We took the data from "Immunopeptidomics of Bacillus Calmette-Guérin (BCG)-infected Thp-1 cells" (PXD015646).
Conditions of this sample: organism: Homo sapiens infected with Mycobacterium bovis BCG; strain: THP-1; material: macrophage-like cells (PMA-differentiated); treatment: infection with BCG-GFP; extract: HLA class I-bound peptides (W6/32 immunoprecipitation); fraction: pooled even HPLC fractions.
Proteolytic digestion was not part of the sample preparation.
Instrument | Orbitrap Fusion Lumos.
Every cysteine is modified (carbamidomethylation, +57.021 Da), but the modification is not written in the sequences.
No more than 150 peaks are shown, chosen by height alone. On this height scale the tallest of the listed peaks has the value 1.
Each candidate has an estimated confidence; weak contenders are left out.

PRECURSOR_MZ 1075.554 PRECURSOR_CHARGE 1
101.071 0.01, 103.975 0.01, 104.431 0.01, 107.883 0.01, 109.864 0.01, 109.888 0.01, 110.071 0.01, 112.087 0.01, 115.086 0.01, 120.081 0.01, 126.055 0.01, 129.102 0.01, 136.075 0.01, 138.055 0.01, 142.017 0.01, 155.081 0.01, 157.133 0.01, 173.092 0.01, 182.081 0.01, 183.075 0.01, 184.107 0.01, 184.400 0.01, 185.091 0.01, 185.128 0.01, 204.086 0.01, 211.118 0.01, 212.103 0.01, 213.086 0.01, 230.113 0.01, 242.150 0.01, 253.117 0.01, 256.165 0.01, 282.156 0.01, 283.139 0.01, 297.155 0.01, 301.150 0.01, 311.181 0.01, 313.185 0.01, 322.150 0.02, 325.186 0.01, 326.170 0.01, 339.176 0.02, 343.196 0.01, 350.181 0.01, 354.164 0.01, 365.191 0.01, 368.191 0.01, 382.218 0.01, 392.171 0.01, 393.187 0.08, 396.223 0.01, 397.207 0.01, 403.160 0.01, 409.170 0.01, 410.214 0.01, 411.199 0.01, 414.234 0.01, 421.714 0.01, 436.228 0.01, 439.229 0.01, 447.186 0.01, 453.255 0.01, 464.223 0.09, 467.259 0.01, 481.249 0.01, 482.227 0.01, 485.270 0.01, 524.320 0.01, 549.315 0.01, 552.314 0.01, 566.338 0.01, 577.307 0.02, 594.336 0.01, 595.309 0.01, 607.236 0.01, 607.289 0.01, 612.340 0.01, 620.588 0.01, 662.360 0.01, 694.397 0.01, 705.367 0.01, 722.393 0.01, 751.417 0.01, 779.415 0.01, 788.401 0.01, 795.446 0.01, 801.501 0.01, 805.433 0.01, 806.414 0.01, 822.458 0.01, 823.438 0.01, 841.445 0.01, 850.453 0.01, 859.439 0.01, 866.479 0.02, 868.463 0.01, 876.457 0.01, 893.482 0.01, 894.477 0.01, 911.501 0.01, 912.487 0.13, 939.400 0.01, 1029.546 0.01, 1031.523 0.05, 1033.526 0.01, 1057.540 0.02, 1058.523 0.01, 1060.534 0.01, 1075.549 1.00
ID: (pyro)-QARAALQTAY
Conf.: 99%
Competing matches: none
Modified residues: cyclisation to pyroglutamate on the N-terminus | Chemical formula: C47H74N14O15 | Calculated monoisotopic mass: 1074.5458 Da | Protein match: Zinc finger protein 106 (ZNF106, Q9H2Y7) | Observed mass: 1074.547 Da
Ion assignments: 101.071: immonium Q; 112.087: immonium R-NH3; 136.075: immonium Y; 155.081: a2; 182.081: y1; 183.075: b2; 253.117: y2; 256.165: internal AAL; 283.139: internal QTA-H2O; 301.150: internal QTA; 311.181: a3; 313.185: internal ALQ; 325.186: internal LQT-H2O; 339.176: b3; 343.196: internal LQT; 354.164: y3; 382.218: a4; 410.214: b4; 414.234: internal ALQT; 453.255: a5; 464.223: b5-NH3; 481.249: b5; 482.227: y4; 566.338: a6; 577.307: b6-NH3; 594.336: b6; 595.309: y5; 694.397: a7; 705.367: b7-NH3; 722.393: b7; 795.446: a8; 805.433: b8-H2O; 806.414: b8-NH3; 823.438: b8; 866.479: a9; 876.457: b9-H2O; 893.482: y8; 894.477: b9; 1057.540: prec-H2O; 1058.523: prec-NH3; 1075.549: prec